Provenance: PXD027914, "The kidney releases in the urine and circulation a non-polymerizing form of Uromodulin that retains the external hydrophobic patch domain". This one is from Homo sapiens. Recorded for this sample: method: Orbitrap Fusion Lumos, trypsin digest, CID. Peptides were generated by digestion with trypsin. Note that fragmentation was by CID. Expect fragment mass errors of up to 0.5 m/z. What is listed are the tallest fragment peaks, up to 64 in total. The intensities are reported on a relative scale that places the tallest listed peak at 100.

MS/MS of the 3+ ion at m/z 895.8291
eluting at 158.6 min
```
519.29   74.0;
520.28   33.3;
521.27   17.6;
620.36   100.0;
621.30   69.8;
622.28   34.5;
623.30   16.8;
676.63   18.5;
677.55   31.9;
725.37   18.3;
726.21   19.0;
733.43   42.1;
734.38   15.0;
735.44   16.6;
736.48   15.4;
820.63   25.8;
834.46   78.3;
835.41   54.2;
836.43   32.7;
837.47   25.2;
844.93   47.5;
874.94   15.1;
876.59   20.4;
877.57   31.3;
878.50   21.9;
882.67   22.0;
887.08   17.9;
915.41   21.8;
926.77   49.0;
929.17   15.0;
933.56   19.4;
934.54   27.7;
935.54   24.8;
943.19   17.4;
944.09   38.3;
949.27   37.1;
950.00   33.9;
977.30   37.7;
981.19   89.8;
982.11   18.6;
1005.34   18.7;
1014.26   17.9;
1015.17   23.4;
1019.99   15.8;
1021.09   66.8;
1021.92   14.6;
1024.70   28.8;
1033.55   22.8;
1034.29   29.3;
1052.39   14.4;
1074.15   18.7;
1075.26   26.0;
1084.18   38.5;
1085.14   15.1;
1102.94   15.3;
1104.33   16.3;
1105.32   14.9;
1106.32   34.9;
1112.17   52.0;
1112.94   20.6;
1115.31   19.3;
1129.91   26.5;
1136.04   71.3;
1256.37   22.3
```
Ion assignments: {"y4": 519.29, "y5": 620.36, "y6": 733.43, "y7": 834.46, "y8": 933.56, "y18^2": 1015.17, "y20^2": 1112.17, "b15^2": 820.63, "b17^2": 926.77, "b18^2": 977.30, "b19^2": 1033.55, "b20^2": 1084.18, "b23^2": 1256.37, "b19-H2O^2": 1024.70, "b20-H2O^2": 1075.26, "y4+i": 520.28, "y6+i": 734.38, "y7+i": 835.41}
Plausible peptides:
  VHLLPPPSEELALNELVTLTC(cam)LAR | 90%
Calculated monoisotopic mass: 2684.4571 Da
Mass error: +3.1 ppm
Cleavages seen: 9 of 23
Measured neutral mass: 2684.465 Da
Cleavage: one end was not made by the enzyme